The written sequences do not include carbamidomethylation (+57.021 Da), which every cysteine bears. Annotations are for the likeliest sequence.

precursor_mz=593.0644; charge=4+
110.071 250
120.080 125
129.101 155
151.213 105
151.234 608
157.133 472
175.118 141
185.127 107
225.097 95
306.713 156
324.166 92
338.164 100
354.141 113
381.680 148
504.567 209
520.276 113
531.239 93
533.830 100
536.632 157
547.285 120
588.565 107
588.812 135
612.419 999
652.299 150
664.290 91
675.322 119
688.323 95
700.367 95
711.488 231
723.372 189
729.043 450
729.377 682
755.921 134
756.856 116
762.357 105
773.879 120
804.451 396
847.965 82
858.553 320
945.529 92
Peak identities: 175.118: y1 | 612.419: y5 | 306.713: y5++ | 711.488: y6 | 858.553: y7 | 533.830: y9++ | 755.921: y13++ | 804.451: y14++ | 536.632: y14+++ | 847.965: y15++ | 729.043: y19+++ | 185.127: b2 | 675.322: b6 | 338.164: b6++ | 762.357: b7 | 381.680: b7++ | 531.239: b10++ | 652.299: b12++ | 504.567: b14+++ | 157.133: a2 | 588.565: p-H2O++++ | 588.812: p-NH3++++ | 225.097: SH internal | 354.141: SHE internal | 110.071: immonium H | 120.080: immonium F | 729.377: y19+++ iso1
Top candidate: AISHEHSPSDLEAHFVPLVKR - firm
Modified residues: none; Formula: C106H165N31O31; Theoretical neutral mass: 2368.2288 Da; Bond coverage: 10 of 20; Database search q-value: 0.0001; Source protein: Serine/threonine-protein phosphatase 2A 65 kDa regulatory subunit A alpha isoform (PPP2R1A, P30153); Residues: 114-134; Organism: Homo sapiens; Neutral mass: 2368.228 Da

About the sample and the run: The sample was prepared from Homo sapiens. The study asks whether N-terminal cysteine proteins are acetylated by NatA or oxidised by the oxygen-sensing enzyme ADO. Here, FLAG-tagged JunB was immunoprecipitated from ADO knockout HAP1 cells treated with control siRNA or siRNA against NAA10 or NAA20, with two biological replicates each. The JunB N-terminal acetylation status was then determined by LC-MS/MS. Sample details: strain: HAP1; material: cells; genotype: ADO knockout, transfected with JUNB-FLAG plasmid; health: chronic myelogenous leukemia derived cell line; treatment: non-targeting control siRNA; dose: 25 nM siRNA; medium: IMDM; extract: JUNB-FLAG immunoprecipitation (Flag-Trap), Arg-C digest. How were the spectra acquired? On Orbitrap Eclipse, using HCD.